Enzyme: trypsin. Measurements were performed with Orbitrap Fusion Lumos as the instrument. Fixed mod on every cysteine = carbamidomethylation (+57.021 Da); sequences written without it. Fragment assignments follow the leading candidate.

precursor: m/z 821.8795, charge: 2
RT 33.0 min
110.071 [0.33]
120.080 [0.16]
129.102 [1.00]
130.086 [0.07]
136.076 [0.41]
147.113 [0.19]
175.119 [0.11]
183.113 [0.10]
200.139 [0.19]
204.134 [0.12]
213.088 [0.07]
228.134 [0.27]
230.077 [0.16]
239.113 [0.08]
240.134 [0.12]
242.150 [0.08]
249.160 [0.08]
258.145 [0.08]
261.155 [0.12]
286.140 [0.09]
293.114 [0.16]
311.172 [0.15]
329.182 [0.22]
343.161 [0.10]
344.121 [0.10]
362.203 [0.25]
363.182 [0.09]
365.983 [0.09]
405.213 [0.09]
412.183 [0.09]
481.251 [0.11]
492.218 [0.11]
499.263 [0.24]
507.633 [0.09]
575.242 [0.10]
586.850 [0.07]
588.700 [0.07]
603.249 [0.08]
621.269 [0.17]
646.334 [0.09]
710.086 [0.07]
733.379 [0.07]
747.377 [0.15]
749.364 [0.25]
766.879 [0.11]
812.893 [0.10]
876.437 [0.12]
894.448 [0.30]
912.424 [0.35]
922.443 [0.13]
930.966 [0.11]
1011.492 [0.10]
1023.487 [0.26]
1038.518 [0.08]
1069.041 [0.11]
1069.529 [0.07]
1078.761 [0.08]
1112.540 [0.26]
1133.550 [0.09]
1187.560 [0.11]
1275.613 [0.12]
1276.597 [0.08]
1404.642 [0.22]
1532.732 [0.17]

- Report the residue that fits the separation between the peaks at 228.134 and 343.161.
  The gap is 115.027, which matches aspartate (D), residue mass 115.027.

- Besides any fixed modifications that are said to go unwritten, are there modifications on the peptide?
  No, none.

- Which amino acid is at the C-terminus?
  Lysine (K)

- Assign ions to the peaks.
  y1-H2O	129.102
imm Y	136.076
imm H	110.071
y8	894.448
b2	228.134
y9	1023.487
y4	362.203
y5	499.263
a2	200.139
y1	147.113
imm F	120.080
y7	747.377
y3	261.155
y8-H2O	876.437
y2	204.134
y5-H2O	481.251
b3	343.161
int NDN	344.121
y6	646.334
y1-NH3	130.086

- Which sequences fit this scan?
  LNDNYEFTFHTGGK (secure)